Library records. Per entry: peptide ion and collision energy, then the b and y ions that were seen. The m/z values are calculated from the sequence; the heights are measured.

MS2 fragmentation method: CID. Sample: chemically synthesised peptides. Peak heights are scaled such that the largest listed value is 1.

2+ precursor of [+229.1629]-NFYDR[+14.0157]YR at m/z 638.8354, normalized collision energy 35
338.182  0.04 <y2>
344.213  0.07 <b1>
467.233  0.02 <y6 2+>
470.248  0.07 <b5 2+>
491.282  0.12 <b2>
508.299  0.53 <y3>
551.780  0.71 <b6 2+>
623.326  0.15 <y4>
654.345  0.05 <b3>
769.372  1.00 <b4>
786.389  0.02 <y5>
933.458  0.02 <y6>
939.489  0.03 <b5>
1102.552  0.09 <b6>

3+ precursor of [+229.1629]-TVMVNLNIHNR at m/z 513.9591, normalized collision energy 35
175.119  0.40 <y1>
213.614  0.20 <y3 2+>
270.156  0.08 <y4 2+>
289.162  0.50 <y2>
327.178  0.18 <y5 2+>
331.218  0.25 <b1>
383.720  0.22 <y6 2+>
426.221  1.00 <y3>
430.286  0.25 <b2>
440.741  0.32 <y7 2+>
539.305  0.67 <y4>
555.795  0.18 <y9 2+>
561.327  0.98 <b3>
605.330  0.18 <y10 2+>
626.358  0.25 <b9 2+>
653.348  0.88 <y5>
660.395  0.55 <b4>
683.379  0.18 <b10 2+>
766.432  0.22 <y6>
774.438  0.83 <b5>
880.475  0.12 <y7>
887.522  0.12 <b6>
1001.565  0.10 <b7>
1114.649  0.05 <b8>

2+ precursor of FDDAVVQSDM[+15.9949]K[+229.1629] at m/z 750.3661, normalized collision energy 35
263.103  0.01 <b2>
376.276  0.14 <y1>
378.130  0.07 <b3>
427.218  0.04 <y5 2+>
449.167  0.16 <b4>
476.752  0.06 <y6 2+>
523.311  0.13 <y2>
526.286  0.02 <y7 2+>
548.235  0.42 <b5>
561.805  0.04 <y8 2+>
619.318  0.16 <y9 2+>
638.338  0.24 <y3>
647.304  0.41 <b6>
676.832  0.04 <y10 2+>
725.370  0.68 <y4>
775.362  0.23 <b7>
853.429  1.00 <y5>
862.394  0.09 <b8>
952.497  0.98 <y6>
977.421  0.08 <b9>
1051.566  0.11 <y7>
1122.603  0.02 <y8>
1124.456  0.07 <b10>

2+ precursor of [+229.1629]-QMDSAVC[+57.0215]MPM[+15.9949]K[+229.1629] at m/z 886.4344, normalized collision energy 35
358.229  0.07 <b1>
376.276  0.24 <y1>
489.269  0.07 <b2>
505.755  0.03 <y6 2+>
523.311  0.01 <y2>
604.296  1.00 <b3>
691.328  0.07 <b4>
707.824  0.02 <y10 2+>
751.404  0.06 <y4>
762.365  0.15 <b5>
861.434  0.24 <b6>
911.435  0.09 <y5>
1010.503  0.05 <y6>
1021.464  0.12 <b7>
1081.541  0.03 <y7>
1168.573  0.39 <y8>
1283.599  0.04 <y9>
1396.593  0.07 <b10>
1414.640  0.06 <y10>

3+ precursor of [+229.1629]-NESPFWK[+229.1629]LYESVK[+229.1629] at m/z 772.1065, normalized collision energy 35
281.692  0.01 <y3 2+>
344.213  0.12 <b1>
376.276  0.41 <y1>
427.745  0.01 <y5 2+>
473.256  0.31 <b2>
475.344  0.10 <y2>
560.288  0.23 <b3>
562.376  0.41 <y3>
657.341  0.01 <b4>
662.916  0.36 <y7 2+>
674.377  1.00 <b7 2+>
691.419  0.39 <y4>
730.919  0.84 <b8 2+>
755.955  0.41 <y8 2+>
804.409  0.10 <b5>
812.450  0.41 <b9 2+>
854.482  0.40 <y5>
876.972  0.31 <b10 2+>
878.016  0.70 <y10 2+>
920.488  0.10 <b11 2+>
921.532  0.45 <y11 2+>
967.566  0.30 <y6>
970.022  0.15 <b12 2+>
986.053  0.24 <y12 2+>
990.488  0.08 <b6>
1347.746  0.01 <b7>
1460.830  0.02 <b8>
1657.972  0.01 <y9>

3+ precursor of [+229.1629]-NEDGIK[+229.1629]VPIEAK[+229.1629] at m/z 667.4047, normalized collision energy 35
344.213  0.02 <b1>
376.276  0.05 <y1>
393.750  0.01 <y5 2+>
447.313  0.14 <y2>
473.256  0.06 <b2>
558.327  0.28 <b6 2+>
576.355  0.09 <y3>
588.283  0.45 <b3>
607.861  1.00 <b7 2+>
621.913  0.09 <y7 2+>
645.304  0.04 <b4>
656.387  0.04 <b8 2+>
678.455  0.01 <y8 2+>
689.440  0.02 <y4>
706.966  0.84 <y9 2+>
712.929  0.12 <b9 2+>
758.388  0.04 <b5>
764.479  0.04 <y10 2+>
777.451  0.16 <b10 2+>
786.492  0.57 <y5>
812.969  0.06 <b11 2+>
829.000  0.01 <y11 2+>
885.561  0.11 <y6>
1115.646  0.01 <b6>
1214.714  0.02 <b7>

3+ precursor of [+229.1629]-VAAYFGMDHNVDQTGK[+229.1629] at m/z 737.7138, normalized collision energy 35
329.239  0.07 <b1>
331.705  0.01 <y4 2+>
376.276  0.22 <y1>
389.219  0.01 <y5 2+>
400.276  0.04 <b2>
433.297  0.37 <y2>
438.753  0.01 <y6 2+>
471.313  0.08 <b3>
495.775  0.02 <y7 2+>
534.345  0.35 <y3>
564.304  0.27 <y8 2+>
611.300  0.36 <b9 2+>
621.817  0.08 <y9 2+>
634.376  0.13 <b4>
662.403  0.61 <y4>
668.321  1.00 <b10 2+>
687.338  0.12 <y10 2+>
715.848  0.28 <y11 2+>
717.856  0.60 <b11 2+>
775.369  0.62 <b12 2+>
777.430  0.80 <y5>
781.445  0.11 <b5>
789.383  0.06 <y12 2+>
838.466  0.11 <b6>
839.398  0.39 <b13 2+>
870.914  0.03 <y13 2+>
876.499  0.41 <y6>
889.922  0.08 <b14 2+>
906.433  0.04 <y14 2+>
918.433  0.03 <b15 2+>
941.951  0.09 <y15 2+>
969.507  0.13 <b7>
990.542  0.33 <y7>
1084.533  0.49 <b8>
1127.601  0.03 <y8>
1221.592  0.06 <b9>
1242.628  0.02 <y9>

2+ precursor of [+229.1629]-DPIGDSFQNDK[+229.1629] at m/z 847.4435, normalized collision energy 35
345.197  0.59 <b1>
376.276  0.53 <y1>
442.250  0.02 <b2>
491.303  0.14 <y2>
541.769  0.01 <y7 2+>
555.334  0.10 <b3>
605.346  0.12 <y3>
612.355  0.06 <b4>
675.349  0.16 <y10 2+>
727.382  1.00 <b5>
733.404  0.07 <y4>
814.414  0.05 <b6>
880.473  0.06 <y5>
961.483  0.04 <b7>
967.505  0.80 <y6>
1082.532  0.05 <y7>
1089.541  0.07 <b8>
1139.553  0.17 <y8>
1203.584  0.06 <b9>
1252.637  0.02 <y9>
1318.611  0.42 <b10>
1349.690  0.77 <y10>

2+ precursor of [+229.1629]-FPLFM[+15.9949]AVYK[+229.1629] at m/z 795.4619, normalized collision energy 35
376.276  0.33 <y1>
377.239  1.00 <b1>
474.291  0.03 <b2>
539.339  0.53 <y2>
587.375  0.13 <b3>
638.407  0.23 <y3>
709.445  0.30 <y4>
734.444  0.17 <b4>
856.480  0.13 <y5>
881.479  0.07 <b5>
952.516  0.07 <b6>
1003.548  0.10 <y6>
1051.585  0.13 <b7>
1213.685  0.67 <y8>
1214.648  0.77 <b8>

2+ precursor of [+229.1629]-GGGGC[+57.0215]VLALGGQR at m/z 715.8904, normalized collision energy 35
287.192  0.09 <b1>
303.178  0.02 <y2>
344.213  0.08 <b2>
357.716  0.01 <y7 2+>
360.199  0.03 <y3>
401.235  0.11 <b3>
417.220  0.22 <y4>
458.256  0.07 <b4>
530.305  0.20 <y5>
601.342  0.32 <y6>
618.287  0.66 <b5>
717.355  0.20 <b6>
813.494  0.13 <y8>
830.439  0.78 <b7>
901.476  1.00 <b8>
973.525  0.09 <y9>
1014.560  0.57 <b9>
1030.546  0.10 <y10>
1071.582  0.21 <b10>
1087.568  0.11 <y11>
1128.603  0.11 <b11>
1144.589  0.20 <y12>
1256.662  0.26 <b12>